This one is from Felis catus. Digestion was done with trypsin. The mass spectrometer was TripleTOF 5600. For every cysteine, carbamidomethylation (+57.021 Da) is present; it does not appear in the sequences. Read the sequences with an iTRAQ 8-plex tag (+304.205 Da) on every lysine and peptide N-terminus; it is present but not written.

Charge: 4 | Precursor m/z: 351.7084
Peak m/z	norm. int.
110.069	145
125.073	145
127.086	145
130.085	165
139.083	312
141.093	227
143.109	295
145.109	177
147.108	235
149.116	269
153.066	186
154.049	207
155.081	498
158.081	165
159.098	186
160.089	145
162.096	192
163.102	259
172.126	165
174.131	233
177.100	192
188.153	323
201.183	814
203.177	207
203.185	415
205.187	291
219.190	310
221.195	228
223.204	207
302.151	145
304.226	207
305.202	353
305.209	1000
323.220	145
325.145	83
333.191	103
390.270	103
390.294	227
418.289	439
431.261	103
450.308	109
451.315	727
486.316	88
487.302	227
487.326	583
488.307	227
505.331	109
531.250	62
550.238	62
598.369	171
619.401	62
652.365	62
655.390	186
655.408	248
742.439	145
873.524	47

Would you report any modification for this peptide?
Yes, the peptide is modified: oxidation on M3.

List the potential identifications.
ISM(+15.99)PGFK
Chance of being right: 98%
Could also be: none found

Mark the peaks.
y1 (451.32), b2-H2O (487.33), b1 (418.29), y3 (655.41), a1 (390.29), b5-CH4SO (742.44), b2 (505.33), b3 (652.37)

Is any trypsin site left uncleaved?
It has none.